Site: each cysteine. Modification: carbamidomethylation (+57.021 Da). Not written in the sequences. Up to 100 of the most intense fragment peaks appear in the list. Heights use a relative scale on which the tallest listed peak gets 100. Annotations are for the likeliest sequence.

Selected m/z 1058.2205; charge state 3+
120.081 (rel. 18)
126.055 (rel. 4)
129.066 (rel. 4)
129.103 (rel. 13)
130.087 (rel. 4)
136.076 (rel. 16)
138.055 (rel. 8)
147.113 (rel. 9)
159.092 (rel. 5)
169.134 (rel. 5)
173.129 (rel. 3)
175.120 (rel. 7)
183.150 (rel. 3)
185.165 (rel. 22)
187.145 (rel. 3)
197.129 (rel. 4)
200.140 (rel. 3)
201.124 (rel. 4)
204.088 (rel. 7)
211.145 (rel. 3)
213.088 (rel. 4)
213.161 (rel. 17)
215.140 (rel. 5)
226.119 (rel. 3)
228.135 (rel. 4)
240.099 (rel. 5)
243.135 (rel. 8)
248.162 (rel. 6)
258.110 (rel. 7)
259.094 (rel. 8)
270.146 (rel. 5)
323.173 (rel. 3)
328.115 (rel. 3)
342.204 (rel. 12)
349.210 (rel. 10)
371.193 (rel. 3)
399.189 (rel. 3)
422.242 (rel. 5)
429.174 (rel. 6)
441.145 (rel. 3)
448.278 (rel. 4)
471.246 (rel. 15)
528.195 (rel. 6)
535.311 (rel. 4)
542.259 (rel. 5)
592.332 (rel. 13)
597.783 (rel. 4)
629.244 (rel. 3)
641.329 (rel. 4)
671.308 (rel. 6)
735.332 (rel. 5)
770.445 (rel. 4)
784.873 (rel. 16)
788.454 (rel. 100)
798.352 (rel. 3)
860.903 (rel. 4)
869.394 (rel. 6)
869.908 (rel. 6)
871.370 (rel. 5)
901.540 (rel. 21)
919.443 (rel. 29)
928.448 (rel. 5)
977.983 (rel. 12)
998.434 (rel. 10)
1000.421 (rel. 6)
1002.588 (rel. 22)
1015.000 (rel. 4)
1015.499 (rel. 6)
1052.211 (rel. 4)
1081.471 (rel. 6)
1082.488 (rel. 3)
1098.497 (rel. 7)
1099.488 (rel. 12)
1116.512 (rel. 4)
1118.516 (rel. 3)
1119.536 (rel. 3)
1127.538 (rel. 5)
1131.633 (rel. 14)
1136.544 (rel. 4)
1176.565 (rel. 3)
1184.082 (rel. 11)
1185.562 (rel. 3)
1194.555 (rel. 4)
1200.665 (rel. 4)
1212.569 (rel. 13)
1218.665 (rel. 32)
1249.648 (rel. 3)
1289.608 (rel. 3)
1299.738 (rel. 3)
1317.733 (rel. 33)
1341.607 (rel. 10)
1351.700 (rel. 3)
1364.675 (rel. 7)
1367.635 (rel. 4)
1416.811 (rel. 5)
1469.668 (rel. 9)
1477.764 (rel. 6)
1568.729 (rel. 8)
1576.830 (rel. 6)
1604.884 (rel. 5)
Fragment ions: y1 at 147.113, y2 at 248.162, y3 at 349.210, y4 at 448.278, y5 at 535.311, y6 at 592.332, y8 at 788.454, y9 at 901.540, y10 at 1002.588, y11 at 1131.633, y12 at 1218.665, y13 at 1317.733, y14 at 1416.811, y16 at 1604.884, y26(2+) at 1351.700, b2 at 213.161, b3 at 342.204, b4 at 471.246, b7 at 798.352, b8 at 869.394, b9 at 998.434, b10 at 1099.488, b11 at 1212.569, b12 at 1341.607, b13 at 1469.668, b14 at 1568.729, y1-18 at 129.103, y1-17 at 130.087, y8-18 at 770.445, b10-18 at 1081.471, b11-18 at 1194.555, a2 at 185.165, precursor-18(3+) at 1052.211, internal PV-28 at 169.134, internal TV-28 at 173.129, internal LP-28 at 183.150, internal TL-28 at 187.145, internal PV at 197.129, internal QV-28 at 200.140, internal TV at 201.124, internal LP at 211.145, internal PD at 213.088, internal TL at 215.140, internal QV at 228.135, internal EQ-18 at 240.099, internal IE at 243.135, internal EQ at 258.110, internal EE at 259.094, internal PDD at 328.115, internal LEQ at 371.193, internal PDDAE at 528.195, internal PDDAET at 629.244
Top hit: VIEEPDDAETLEQVSTVVSETLPVGSVTTK
Match confidence: 99%
Other contenders: nothing close
PTMs: none
Cleavages seen: 24 of 29
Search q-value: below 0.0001
Neutral mass: 3171.640 Da

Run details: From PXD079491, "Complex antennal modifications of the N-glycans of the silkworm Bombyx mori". The sample is from Bombyx mori. Sample conditions: extract: HILIC glycopeptide enrichment, trypsin in-solution digest. Peptides were produced with trypsin as the protease. These are HCD spectra acquired on Q Exactive HF.